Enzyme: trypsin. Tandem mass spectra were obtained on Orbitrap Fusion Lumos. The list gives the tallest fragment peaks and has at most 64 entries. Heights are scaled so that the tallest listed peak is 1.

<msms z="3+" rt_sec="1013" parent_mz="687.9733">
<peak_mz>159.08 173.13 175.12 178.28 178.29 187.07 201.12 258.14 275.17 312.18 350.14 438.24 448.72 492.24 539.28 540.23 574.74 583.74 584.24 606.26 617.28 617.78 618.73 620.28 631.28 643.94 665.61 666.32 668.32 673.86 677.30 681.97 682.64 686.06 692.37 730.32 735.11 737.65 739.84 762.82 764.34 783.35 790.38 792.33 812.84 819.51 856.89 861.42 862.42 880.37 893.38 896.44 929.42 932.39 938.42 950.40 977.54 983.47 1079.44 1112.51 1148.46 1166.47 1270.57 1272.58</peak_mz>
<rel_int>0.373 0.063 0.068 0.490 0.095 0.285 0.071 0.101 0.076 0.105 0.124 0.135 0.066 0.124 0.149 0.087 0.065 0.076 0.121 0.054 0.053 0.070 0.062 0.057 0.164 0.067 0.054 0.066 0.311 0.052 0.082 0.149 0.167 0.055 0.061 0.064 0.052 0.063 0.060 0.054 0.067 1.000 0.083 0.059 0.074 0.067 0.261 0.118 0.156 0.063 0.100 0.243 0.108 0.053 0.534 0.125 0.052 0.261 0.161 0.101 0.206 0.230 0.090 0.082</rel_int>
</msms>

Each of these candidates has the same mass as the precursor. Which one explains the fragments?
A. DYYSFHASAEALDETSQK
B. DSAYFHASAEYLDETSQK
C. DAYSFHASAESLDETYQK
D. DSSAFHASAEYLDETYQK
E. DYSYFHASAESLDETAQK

C, peptide DAYSFHASAESLDETYQK. Totals of matched b and y ions: 1 for A, 11 for B, 23 for C, 10 for D and 1 for E.

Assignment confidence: confident, 99%
Identified fragments:
ion	m/z
y2	275.17
y3	438.24
y4	539.28
y5	668.32
y6	783.35
y7	896.44
y7^2	448.72
y8	983.47
y8^2	492.24
y9	1112.51
y11	1270.57
y13^2	739.84
y15^2	856.89
y16^2	938.42
b2	187.07
b3	350.14
b7	792.33
b9	950.40
b10	1079.44
b10^2	540.23
b11	1166.47
b11^2	583.74
b15^2	812.84
y2-NH3	258.14
y16-H2O^2	929.42
b9-H2O	932.39
b11-H2O	1148.46
b11-H2O^2	574.74
b12-H2O^2	631.28
a2	159.08
a7	764.34
p-H2O^3	681.97
SL-CO internal	173.13
SL internal	201.12